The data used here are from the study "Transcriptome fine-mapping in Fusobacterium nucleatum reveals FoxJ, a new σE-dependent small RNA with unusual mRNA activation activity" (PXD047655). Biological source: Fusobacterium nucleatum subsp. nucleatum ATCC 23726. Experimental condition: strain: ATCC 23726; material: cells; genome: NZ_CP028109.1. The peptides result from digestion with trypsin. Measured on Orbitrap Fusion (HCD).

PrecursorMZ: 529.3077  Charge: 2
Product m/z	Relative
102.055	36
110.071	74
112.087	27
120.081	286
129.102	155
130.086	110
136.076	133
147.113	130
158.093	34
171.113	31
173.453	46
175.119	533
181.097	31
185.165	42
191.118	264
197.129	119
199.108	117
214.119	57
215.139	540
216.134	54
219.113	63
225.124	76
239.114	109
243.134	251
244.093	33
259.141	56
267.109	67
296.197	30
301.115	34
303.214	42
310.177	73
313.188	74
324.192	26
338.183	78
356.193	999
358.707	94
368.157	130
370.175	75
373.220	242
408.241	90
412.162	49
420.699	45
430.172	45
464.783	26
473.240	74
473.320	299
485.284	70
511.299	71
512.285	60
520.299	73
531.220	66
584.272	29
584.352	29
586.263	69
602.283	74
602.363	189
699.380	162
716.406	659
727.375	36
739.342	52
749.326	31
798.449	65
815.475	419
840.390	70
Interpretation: ELVNEGLKR (prob. 0.90)
Modifications: none | Molecular formula: C45H80N14O15 | Calculated monoisotopic mass: 1056.5928 Da | Share of listed intensity explained: 47% | Bond coverage: 7 of 8 | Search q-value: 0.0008 | Protein: Urocanate hydratase (hutU, D5RDU2) | Residues: 380-388 | Taxon: Fusobacterium nucleatum
Peak labels:
716.406 → y6
215.139 → a2
175.119 → y1
815.475 → y7
473.320 → y4
243.134 → b2
602.363 → y5
699.380 → y6-NH3
358.707 → y6^2
408.241 → y7^2
225.124 → b2-H2O
520.299 → parent-H2O^2
798.449 → y7-NH3
214.119 → internal VN
303.214 → y2
102.055 → a1
158.093 → y1-NH3
301.115 → internal NEG
244.093 → internal NE
171.113 → internal GL
584.352 → y5-H2O
112.087 → imm. R-NH3
324.192 → b3-H2O
464.783 → y8^2
Likely interfering peptide: AFTHEYYK, charge 2, m/z 529.75; its peaks: y1 147.113, b2 219.113, y2 310.177, y3 473.240, b5 586.263, y4 602.283, y5 739.342, b6 749.326, y6 840.390